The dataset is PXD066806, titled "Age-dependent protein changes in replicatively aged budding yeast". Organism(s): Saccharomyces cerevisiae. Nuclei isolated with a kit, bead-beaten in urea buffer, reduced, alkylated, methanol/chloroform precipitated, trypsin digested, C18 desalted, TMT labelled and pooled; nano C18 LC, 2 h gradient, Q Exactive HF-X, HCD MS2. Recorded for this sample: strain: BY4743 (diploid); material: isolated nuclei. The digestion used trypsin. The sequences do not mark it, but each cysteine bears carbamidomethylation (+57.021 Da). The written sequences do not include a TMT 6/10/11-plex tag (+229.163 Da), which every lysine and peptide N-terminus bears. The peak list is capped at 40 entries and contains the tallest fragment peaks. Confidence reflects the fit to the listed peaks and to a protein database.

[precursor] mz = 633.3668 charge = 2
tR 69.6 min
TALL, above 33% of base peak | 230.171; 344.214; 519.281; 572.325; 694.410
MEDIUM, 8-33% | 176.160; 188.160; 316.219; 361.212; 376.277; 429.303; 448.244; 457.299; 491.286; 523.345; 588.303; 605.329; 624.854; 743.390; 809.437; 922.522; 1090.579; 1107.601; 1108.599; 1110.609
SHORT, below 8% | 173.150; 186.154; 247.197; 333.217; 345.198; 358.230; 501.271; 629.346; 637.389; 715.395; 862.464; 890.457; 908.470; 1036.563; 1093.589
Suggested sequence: NIDGNFK 99%
Theoretical neutral mass: 1264.7181 Da; Error: +0.7 ppm; Explained intensity: 57%; Backbone bonds with an ion: 6 of 6; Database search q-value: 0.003; Measured neutral mass: 1264.719 Da
Fragment assignments:
- y(1), 376.277
- y(2), 523.345
- y(3), 637.389
- y(4), 694.410
- y(5), 809.437
- y(6), 922.522
- b(1), 344.214
- b(2), 457.299
- b(3), 572.325
- b(4), 629.346
- b(5), 743.390
- b(6), 890.457
- a(1), 316.219
- a(2), 429.303
- a(5), 715.395
- a(6), 862.464
- precursor-NH3++, 624.854
- cleaved tag, 230.171